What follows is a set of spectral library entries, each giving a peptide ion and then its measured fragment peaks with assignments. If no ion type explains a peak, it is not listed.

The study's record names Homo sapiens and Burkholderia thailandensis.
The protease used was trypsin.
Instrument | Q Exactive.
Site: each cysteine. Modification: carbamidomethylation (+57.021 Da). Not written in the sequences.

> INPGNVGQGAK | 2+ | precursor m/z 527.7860
129.10 23 y1-H2O+
130.09 6 y1-NH3+
147.11 14 y1+
155.08 8 internal PG
200.14 8 a2+
211.11 19 b2-NH3+
228.13 28 b2+
269.12 7 internal NPG
405.71 9 y9-NH3++
414.22 100 y9++
460.25 29 y5+
471.24 6 y10++
559.32 9 y6+
673.36 12 y7+
730.38 27 y8+
810.41 6 y9-NH3+
827.44 92 y9+
Chance of being right: 99%

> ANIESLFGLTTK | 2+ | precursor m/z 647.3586
120.08 6 immonium F
129.10 4 y1-H2O+
130.09 3 y1-NH3+
147.11 5 y1+
158.09 5 a2+
169.06 20 b2-NH3+
186.09 100 b2+
200.14 9 internal NI-CO
215.14 8 internal LT
228.13 5 internal NI
230.15 3 y2-H2O+
243.13 11 internal IE
248.16 8 y2+
271.18 5 a3+
282.14 4 b3-NH3+
299.17 18 b3+
312.16 4 internal IES-H2O
330.17 4 internal IES
349.21 21 y3+
400.22 2 a4+
411.18 4 b4-NH3+
428.22 3 b4+
462.29 5 y4+
498.23 2 b5-NH3+
519.31 23 y5+
666.38 29 y6+
779.47 14 y7+
848.49 4 y8-H2O+
866.50 58 y8+
977.53 10 y9-H2O+
995.54 50 y9+
1108.63 18 y10+
Chance of being right: 99%

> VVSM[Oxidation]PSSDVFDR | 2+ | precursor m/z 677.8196
171.15 33 a2+
175.12 15 y1+
199.14 18 b2+
217.06 6 internal SM[Oxidation]-H2O
235.07 21 internal SM[Oxidation]
268.17 9 b3-H2O+
272.12 3 internal PSS
286.18 10 b3+
415.20 8 b4-H2O+
433.21 3 b4+
437.22 4 y3+
461.72 18 y8++
503.23 3 y9-CH4SO++
535.23 3 y9++
536.28 7 y4+
645.82 12 parent-CH4SO++
738.34 7 y6+
825.37 5 y7+
904.41 4 y8-H2O+
922.43 100 y8+
1092.50 13 y10-CH4SO+
1156.49 15 y10+
Chance of being right: 99%

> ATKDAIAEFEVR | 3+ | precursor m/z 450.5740
102.06 37 immonium E
120.08 88 immonium F
155.08 10 b2-H2O+
158.09 10 y1-NH3+
173.09 25 b2+
175.12 40 y1+
201.09 17 internal AE
249.12 12 internal EF-CO
257.16 11 y2-NH3+
274.19 70 y2+
275.65 13 y4++
277.12 12 internal EF
315.17 11 internal KDA
398.20 9 b4-H2O+
403.23 43 y3+
416.21 15 b4+
428.25 9 internal KDAI
469.24 10 b5-H2O+
487.25 39 b5+
550.30 100 y4+
582.32 10 b6-H2O+
600.34 27 b6+
661.33 17 y5-H2O+
671.37 10 b7+
679.34 51 y5+
750.38 45 y6+
Chance of being right: 99%